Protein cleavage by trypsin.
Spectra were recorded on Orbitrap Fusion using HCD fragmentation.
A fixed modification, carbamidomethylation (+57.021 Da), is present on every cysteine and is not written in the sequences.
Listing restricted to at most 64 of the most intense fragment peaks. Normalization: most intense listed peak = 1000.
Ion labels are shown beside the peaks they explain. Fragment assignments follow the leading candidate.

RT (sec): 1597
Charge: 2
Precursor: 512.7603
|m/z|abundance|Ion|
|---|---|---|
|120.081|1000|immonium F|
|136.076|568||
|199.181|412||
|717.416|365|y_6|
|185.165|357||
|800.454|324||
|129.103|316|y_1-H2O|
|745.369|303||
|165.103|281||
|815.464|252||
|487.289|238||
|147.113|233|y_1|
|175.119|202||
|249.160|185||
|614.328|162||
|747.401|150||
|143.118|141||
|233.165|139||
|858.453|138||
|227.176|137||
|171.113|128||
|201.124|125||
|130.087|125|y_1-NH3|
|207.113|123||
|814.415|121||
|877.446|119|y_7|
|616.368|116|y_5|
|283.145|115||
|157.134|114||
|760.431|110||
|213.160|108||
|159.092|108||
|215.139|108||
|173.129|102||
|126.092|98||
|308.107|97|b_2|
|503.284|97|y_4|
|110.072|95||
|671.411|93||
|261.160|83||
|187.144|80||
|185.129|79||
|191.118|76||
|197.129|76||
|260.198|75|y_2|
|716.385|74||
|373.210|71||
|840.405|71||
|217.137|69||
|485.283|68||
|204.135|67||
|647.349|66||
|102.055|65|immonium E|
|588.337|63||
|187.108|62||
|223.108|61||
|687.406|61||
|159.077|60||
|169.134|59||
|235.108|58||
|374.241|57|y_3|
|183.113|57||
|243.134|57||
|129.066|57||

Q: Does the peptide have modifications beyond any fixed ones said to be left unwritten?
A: No, there is none to report.

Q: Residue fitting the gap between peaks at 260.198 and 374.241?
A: Measured gap 114.043 versus residue mass 114.043: a match to asparagine (N).

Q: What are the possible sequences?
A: FCTIENIK, probability 99%

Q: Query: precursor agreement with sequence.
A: The error is +0.1 ppm relative to the theoretical m/z of 512.7602.